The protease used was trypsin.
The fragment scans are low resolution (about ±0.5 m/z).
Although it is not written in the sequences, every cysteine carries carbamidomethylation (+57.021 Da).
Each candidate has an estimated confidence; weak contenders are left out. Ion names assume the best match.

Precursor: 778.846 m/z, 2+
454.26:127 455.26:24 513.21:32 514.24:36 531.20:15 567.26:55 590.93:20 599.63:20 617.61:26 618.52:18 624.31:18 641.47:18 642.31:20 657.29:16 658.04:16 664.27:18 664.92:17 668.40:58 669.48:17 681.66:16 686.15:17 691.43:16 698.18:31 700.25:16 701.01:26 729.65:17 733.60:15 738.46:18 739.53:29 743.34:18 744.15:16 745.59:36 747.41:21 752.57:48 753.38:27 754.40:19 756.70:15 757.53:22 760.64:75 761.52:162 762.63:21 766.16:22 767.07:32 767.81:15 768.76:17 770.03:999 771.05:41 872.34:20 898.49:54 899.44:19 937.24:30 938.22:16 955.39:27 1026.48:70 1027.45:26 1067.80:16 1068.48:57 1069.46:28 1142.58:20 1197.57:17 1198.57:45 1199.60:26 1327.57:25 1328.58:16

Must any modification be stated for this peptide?
No modification to report.

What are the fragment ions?
prec-H2O^2 at 770.03 | y3 at 454.26 | y8 at 1026.48 | y5 at 668.40 | y4 at 567.26 | y7 at 898.49 | y10 at 1198.57 | b5-NH3 at 514.24 | b5-H2O at 513.21 | y8 isotope at 1027.45 | y10 isotope at 1199.60 | y11 at 1327.57 | y3 isotope at 455.26 | b6-NH3 at 642.31 | y7 isotope at 899.44 | y5 isotope at 669.48 | y11 isotope at 1328.58

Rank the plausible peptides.
QTEGDQETTICFK - 0.99